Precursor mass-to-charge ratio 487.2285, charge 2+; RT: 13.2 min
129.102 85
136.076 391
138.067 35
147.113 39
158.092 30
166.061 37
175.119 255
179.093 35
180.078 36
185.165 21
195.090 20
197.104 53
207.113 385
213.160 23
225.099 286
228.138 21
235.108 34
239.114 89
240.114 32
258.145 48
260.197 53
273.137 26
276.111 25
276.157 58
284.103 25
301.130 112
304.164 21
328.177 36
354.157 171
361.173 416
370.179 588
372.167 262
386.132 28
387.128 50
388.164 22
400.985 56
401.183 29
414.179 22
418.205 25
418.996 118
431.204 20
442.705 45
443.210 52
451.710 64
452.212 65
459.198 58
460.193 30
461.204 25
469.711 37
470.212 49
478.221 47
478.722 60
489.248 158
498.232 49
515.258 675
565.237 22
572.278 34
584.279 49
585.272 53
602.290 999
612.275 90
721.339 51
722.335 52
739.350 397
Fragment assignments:
mz,ion
602.290,y5
515.258,y4
370.179,y6^2
361.173,y6-18^2
739.350,y6
136.076,Y immonium
207.113,a2
225.099,int. HS
372.167,b3
175.119,y1
354.157,b3-18
301.130,int. YH
452.212,y7^2 isotope
451.710,y7^2
459.198,b4
197.104,int. HS-28
721.339,y6-18
584.279,y5-18
498.232,y4-17
478.221,p-18^2
442.705,y7-18^2
235.108,b2
158.092,y1-17
401.183,y3-17
273.137,int. YH-28
418.205,y3
388.164,int. YHS
304.164,y2
431.204,a4
Leading candidate: AYHSPNER (confidence 99%)
PTMs: none
Mass error: +1.1 ppm
Intensity explained: 77%
Backbone bonds with an ion: 7 of 7
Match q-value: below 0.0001

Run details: Species: Dicentrarchus labrax. The sample: material: blood serum. Proteins were cut into peptides with trypsin. The data come from Orbitrap Exploris 480.